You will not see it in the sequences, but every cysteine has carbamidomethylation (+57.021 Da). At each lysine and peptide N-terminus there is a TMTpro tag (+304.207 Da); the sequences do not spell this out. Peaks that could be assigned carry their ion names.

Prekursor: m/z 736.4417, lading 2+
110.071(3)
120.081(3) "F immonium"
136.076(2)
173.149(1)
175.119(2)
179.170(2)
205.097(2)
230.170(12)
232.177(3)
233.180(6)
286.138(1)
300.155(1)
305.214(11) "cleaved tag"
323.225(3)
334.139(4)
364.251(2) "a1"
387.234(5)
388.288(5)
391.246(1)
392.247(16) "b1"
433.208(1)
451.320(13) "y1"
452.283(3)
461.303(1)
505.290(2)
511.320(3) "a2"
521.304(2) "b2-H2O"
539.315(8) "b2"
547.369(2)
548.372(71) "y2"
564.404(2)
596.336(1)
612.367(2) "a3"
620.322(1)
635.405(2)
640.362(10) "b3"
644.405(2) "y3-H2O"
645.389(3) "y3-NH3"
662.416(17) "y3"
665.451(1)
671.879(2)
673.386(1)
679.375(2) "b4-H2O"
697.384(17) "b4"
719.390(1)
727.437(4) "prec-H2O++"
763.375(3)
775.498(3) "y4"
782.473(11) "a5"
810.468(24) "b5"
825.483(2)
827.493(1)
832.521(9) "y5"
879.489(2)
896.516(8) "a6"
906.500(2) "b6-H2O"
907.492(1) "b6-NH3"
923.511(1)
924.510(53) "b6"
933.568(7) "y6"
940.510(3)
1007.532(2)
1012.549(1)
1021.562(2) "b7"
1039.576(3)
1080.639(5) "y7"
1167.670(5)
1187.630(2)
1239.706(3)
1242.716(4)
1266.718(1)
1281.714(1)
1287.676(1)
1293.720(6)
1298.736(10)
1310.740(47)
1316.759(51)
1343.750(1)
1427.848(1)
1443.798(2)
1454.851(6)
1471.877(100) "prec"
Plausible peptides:
1. SFTGLNPK [99%]
Modified residues: only the fixed ones
Elemental formula: C55[13C]14H112N12[15N]4O18
Precursor mass error: -0.2 ppm
Explained intensity: 64%
Bond coverage: 7 of 7
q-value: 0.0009
Taxon: Rattus norvegicus
Order not fixed by the main ion series: none

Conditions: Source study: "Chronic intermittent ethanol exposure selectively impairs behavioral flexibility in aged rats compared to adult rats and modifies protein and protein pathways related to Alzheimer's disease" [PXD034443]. Sample species: Rattus norvegicus. Conditions of this sample: material: hippocampus; time: young adult (8 weeks old at start); tmt mix: ethanol gavage and water gavage rats; fraction: 16. The protein sample was treated with trypsin for digestion. What were the spectra measured on? Q Exactive HF.